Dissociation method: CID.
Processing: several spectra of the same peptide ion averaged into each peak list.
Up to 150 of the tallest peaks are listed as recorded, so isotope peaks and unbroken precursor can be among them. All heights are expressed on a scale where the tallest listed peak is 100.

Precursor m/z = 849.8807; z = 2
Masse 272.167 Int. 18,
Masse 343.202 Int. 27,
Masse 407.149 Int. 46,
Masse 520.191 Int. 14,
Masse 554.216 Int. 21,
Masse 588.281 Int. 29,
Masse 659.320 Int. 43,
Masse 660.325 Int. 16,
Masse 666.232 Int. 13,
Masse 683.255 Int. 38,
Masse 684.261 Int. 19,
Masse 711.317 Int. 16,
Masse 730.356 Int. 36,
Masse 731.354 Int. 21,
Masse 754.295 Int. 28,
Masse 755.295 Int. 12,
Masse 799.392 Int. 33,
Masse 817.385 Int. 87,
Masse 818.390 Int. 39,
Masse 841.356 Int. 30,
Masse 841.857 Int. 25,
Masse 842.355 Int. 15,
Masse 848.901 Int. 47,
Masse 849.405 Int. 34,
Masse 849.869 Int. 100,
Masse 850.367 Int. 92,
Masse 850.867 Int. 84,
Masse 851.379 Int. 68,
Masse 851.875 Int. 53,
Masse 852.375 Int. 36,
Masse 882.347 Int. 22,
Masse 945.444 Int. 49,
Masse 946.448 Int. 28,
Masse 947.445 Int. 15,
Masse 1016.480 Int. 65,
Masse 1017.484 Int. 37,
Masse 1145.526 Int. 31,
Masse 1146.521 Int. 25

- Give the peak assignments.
  272.167 is y2; 343.202 is y3; 407.149 is b3; 520.191 is internal-NEFE; 554.216 is b4; 588.281 is y5; 659.320 is y6; 660.325 is y6+i; 666.232 is b5-NH3; 683.255 is b5; 684.261 is b5+i; 711.317 is y13²⁺; 730.356 is y7; 731.354 is y7+i; 754.295 is b6; 755.295 is b6+i; 817.385 is y8; 818.390 is y8+i; 841.356 is precursor-NH3²⁺; 841.857 is precursor-NH3²⁺+i; 842.355 is precursor-NH3²⁺+2i; 849.869 is precursor²⁺; 850.367 is precursor²⁺+i; 850.867 is precursor²⁺+2i; 851.379 is precursor²⁺+3i; 882.347 is b7; 945.444 is y9; 946.448 is y9+i; 947.445 is y9+2i; 1016.480 is y10; 1017.484 is y10+i; 1145.526 is y11; 1146.521 is y11+i

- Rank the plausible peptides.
    YNEFEAQSAANMAPR: 0.99